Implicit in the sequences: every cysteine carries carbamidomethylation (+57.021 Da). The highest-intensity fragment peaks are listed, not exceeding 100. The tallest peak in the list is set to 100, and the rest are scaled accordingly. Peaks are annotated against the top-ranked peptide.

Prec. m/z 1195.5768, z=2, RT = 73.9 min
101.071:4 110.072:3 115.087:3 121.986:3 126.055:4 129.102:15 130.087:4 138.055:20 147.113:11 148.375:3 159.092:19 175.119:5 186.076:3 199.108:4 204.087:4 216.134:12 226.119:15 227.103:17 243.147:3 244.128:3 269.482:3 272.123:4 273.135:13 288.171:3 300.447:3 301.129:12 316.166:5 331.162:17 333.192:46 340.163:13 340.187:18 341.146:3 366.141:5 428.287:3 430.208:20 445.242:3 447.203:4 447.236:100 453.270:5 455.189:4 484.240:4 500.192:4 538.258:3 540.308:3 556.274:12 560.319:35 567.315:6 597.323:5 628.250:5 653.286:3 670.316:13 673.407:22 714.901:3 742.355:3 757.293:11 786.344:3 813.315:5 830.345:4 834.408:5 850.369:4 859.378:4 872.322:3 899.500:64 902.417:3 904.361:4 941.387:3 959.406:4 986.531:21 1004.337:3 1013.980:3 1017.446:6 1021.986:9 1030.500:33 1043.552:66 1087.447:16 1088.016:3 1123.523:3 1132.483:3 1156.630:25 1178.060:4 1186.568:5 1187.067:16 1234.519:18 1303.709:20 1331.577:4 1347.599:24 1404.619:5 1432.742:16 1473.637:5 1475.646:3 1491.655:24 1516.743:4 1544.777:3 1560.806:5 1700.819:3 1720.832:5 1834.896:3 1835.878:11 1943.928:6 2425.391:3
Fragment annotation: 447.236: y3+ | 1043.552: y9+ | 899.500: y7+ | 333.192: y2+ | 560.319: y4+ | 1030.500: y17++ | 1156.630: y10+ | 1347.599: b11+ | 1491.655: b13+ | 673.407: y5+ | 986.531: y8+ | 1303.709: y11+ | 430.208: y3-NH3+ | 159.092: W immonium | 340.187: int. PEL | 1234.519: b10+ | 331.162: b3+ | 227.103: int. PE | 1432.742: y12+ | 1087.447: b9+ | 1187.067: parent-NH3++ | 226.119: int. PQ | 129.102: y1-H2O+ | 670.316: b6+ | 340.163: int. PQN | 273.135: int. NW-CO | 216.134: b2+ | 556.274: b5+ | 301.129: int. NW | 147.113: y1+ | 757.293: int. PQNCQE | 1021.986: y17-NH3++ | 567.315: int. PELIN | 1943.928: b17+ | 1720.832: y14+ | 1186.568: parent-H2O++ | 628.250: int. PQNCQ | 1404.619: b12+ | 813.315: b7-NH3+ | 1560.806: y13+ | 316.166: y2-NH3+ | 1473.637: b13-H2O+ | 453.270: int. PELI | 455.189: int. DPQN | 830.345: b7+ | 500.192: int. PQNC | 130.087: y1-NH3+ | 199.108: b2-NH3+ | 859.378: b15++ | 850.369: b15-H2O++ | 101.071: Q immonium | 941.387: b8-NH3+ | 1834.896: y15+ | 538.258: b5-H2O+ | 653.286: b6-NH3+ | 341.146: int. DPQ | 1088.016: y18++ | 786.344: b14-NH3++ | 244.128: int. KD
Possible peptides:
1. SKDPQNCQEFLGSPELINWK [99%]
Modifications: only the fixed ones | Monoisotopic mass: 2389.1372 Da | Share of listed intensity explained: 84% | Cleavages seen: 16 of 19

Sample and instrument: The specimen is from Homo sapiens. Sample details: material: kidney tissue; method: LC-MS/MS, Q Exactive HF. Fragmentation = HCD.